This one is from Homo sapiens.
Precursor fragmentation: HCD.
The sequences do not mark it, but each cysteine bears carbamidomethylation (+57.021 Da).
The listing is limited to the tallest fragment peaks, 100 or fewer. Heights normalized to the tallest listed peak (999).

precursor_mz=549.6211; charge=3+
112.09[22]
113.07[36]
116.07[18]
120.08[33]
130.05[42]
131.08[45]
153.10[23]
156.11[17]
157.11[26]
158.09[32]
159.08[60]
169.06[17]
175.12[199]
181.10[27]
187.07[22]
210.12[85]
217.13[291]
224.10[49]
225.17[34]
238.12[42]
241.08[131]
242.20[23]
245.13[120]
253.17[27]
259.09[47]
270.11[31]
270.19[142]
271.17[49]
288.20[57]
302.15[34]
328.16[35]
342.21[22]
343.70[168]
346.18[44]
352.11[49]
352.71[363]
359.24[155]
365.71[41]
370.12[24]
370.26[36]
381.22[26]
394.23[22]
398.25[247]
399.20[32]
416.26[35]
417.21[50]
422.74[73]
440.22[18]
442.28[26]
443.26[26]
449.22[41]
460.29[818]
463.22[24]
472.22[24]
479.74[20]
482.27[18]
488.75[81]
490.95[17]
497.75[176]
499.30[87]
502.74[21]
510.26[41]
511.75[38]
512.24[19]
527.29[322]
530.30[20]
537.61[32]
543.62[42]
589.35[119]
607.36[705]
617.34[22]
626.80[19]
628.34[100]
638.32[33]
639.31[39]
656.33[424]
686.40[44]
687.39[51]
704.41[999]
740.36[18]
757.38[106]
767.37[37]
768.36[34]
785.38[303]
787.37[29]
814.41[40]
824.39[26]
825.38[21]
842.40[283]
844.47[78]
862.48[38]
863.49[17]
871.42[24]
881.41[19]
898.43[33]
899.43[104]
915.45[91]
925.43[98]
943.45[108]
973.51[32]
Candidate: RLQEEEGTPFTAIR
Confidence in the match: 0.99
Modifications: none; Theoretical neutral mass: 1645.8424 Da; Mass error: -0.6 ppm; Bond coverage: 12 of 13; From protein: Cyclin-dependent kinase 14 (CDK14, O94921); Organism: Homo sapiens; Residues whose order the peaks leave open: R1-L2
Identified fragments:
  175.12 y1
  288.20 y2
  359.24 y3
  460.29 y4
  607.36 y5
  704.41 y6
  352.71 y6^2+
  862.48 y8
  270.19 b2
  398.25 b3
  527.29 b4
  656.33 b5
  785.38 b6
  842.40 b7
  943.45 b8
  472.22 b8^2+
  157.11 y1-18
  158.09 y1-17
  271.17 y2-17
  342.21 y3-17
  442.28 y4-18
  443.26 y4-17
  589.35 y5-18
  686.40 y6-18
  687.39 y6-17
  343.70 y6-18^2+
  394.23 y7-18^2+
  844.47 y8-18
  422.74 y8-18^2+
  973.51 y9-18
  253.17 b2-17
  381.22 b3-17
  510.26 b4-17
  638.32 b5-18
  639.31 b5-17
  767.37 b6-18
  824.39 b7-18
  825.38 b7-17
  925.43 b8-18
  463.22 b8-18^2+
  511.75 b9-18^2+
  512.24 b9-17^2+
  242.20 a2
  370.26 a3
  499.30 a4
  628.34 a5
  757.38 a6
  814.41 a7
  915.45 a8
  543.62 prec-18^3+
  131.08 GT-28 internal
  159.08 GT internal
  169.06 EG-18 internal
  187.07 EG internal
  217.13 PF-28 internal
  241.08 EE-18 internal
  245.13 PF internal
  259.09 EE internal
  328.16 TPF-18 internal
  346.18 TPF internal
  417.21 PFTA internal
  530.30 PFTAI internal
  112.09 imm. R-17
  120.08 imm. F